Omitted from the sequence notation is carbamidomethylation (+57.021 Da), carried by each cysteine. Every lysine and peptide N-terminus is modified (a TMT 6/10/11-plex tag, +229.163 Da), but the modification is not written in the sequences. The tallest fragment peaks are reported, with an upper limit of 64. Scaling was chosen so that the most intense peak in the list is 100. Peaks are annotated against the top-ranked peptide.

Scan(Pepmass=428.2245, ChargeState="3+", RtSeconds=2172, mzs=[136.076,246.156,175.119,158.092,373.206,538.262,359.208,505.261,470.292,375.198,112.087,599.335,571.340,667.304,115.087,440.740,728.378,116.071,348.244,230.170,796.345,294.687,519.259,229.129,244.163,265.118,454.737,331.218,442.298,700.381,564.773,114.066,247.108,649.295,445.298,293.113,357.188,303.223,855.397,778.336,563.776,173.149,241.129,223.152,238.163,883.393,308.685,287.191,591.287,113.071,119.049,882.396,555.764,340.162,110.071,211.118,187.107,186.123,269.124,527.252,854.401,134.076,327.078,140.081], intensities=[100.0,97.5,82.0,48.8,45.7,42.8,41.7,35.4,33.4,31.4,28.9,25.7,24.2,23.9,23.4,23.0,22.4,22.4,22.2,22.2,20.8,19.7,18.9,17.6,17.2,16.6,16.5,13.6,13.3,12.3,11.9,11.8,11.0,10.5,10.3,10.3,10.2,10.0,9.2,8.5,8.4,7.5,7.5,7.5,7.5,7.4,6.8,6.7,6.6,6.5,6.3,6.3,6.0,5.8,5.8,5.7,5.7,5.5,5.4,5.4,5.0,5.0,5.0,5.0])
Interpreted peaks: y1 +R = 175.119, y2 +A = 246.156, y3 +E = 375.198, y4 +Y = 538.262, y5 +E = 667.304, y6 +E = 796.345, b1 +T = 331.218, b2 2+ +R = 244.163, b3 2+ +E = 308.685, b4 2+ +E = 373.206, b5 2+ +Y = 454.737, b6 2+ +E = 519.259, y1-NH3 = 158.092, y2-NH3 = 229.129, y3-H2O = 357.188, y5-H2O = 649.295, y6-H2O = 778.336, b2-NH3 = 470.292, b3-NH3 = 599.335, b4-NH3 = 728.378, a1 = 303.223, int(EY-CO) = 265.118, int(EY) = 293.113, immonium R-NH3 = 112.087, immonium Y = 136.076, whole tag = 230.170
Rank 1: TREEYEAR - 0.99
Modifications: only the fixed ones
Chemical formula: C51[13C]4H88N15[15N]O19
Monoisotopic mass: 1281.6516 Da
Error: +0.0 ppm
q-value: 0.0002
Species: Homo sapiens
Order not fixed by the main ion series: none

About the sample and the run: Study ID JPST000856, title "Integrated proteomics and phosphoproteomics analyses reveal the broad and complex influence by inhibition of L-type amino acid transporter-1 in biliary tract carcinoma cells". Sample organism: Homo sapiens. Conditions of this sample: strain: KKU-055; material: biliary tract cancer cells; extract: whole proteome. Protease for the digest: trypsin. These spectra were measured on Q Exactive.